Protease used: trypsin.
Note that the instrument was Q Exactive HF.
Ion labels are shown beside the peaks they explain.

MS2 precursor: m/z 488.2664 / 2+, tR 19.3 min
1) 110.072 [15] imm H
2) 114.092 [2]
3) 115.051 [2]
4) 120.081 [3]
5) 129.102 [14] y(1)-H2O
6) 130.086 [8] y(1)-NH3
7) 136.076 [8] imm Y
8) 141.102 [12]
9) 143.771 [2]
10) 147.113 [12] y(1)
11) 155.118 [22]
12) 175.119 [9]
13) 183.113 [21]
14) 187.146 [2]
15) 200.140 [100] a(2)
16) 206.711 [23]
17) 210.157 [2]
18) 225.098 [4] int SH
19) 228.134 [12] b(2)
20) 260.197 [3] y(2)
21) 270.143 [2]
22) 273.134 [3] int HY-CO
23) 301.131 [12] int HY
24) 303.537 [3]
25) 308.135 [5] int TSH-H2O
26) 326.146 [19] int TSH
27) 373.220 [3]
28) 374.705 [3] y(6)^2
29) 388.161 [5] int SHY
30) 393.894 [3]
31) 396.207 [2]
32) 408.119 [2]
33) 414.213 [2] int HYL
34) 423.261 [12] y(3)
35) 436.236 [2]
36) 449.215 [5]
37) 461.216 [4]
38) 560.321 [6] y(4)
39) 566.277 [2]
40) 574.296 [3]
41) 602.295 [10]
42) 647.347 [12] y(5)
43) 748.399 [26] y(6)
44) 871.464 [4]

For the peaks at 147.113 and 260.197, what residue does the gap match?
Taking the difference yields 113.084, in agreement with leucine or isoleucine (L/I), residue mass 113.084.

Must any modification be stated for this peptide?
Modifications to report: none.

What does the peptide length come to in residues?
Peptide length = 8 residues.

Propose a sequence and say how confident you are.
NITSHYLK (confidence 99%)

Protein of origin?
Vitamin B12-dependent ribonucleoside-diphosphate reductase (rnr, E7FHX6), residues 512 to 519.

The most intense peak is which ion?
The ion a(2) gives the peak at m/z 200.140; it corresponds to the first 2 residues (NI), charge 1+, minus CO.

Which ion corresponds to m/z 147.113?
The identity of the m/z 147.113 peak is y(1): the last residue (K), charge 1+.